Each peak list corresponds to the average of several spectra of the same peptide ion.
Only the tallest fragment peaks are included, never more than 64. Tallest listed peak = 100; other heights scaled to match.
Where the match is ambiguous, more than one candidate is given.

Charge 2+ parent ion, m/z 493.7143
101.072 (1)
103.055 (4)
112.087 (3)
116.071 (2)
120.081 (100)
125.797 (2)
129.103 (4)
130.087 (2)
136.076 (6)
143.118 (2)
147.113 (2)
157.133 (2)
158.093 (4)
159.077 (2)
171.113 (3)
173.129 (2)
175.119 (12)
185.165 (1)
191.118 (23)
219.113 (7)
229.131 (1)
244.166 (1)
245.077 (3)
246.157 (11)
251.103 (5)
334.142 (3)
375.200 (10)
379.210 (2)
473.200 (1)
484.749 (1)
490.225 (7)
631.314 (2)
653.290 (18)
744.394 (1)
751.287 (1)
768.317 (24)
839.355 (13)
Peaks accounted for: 175.12 y(1) | 246.16 y(2) | 375.20 y(3) | 490.23 y(4) | 653.29 y(5) | 768.32 y(6) | 839.36 y(7) | 219.11 b(2) | 334.14 b(3) | 158.09 y(1)-NH3 | 229.13 y(2)-NH3 | 473.20 y(4)-NH3 | 751.29 y(6)-NH3 | 191.12 a(2) | 245.08 DE internal | 112.09 imm R-NH3 | 120.08 imm F | 136.08 imm Y
Suggested sequence: FADYDEAR (75%) / FAN[Deamidated]YDEAR (10%)

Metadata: The sample was taken from Escherichia coli. Acquired with HCD fragmentation.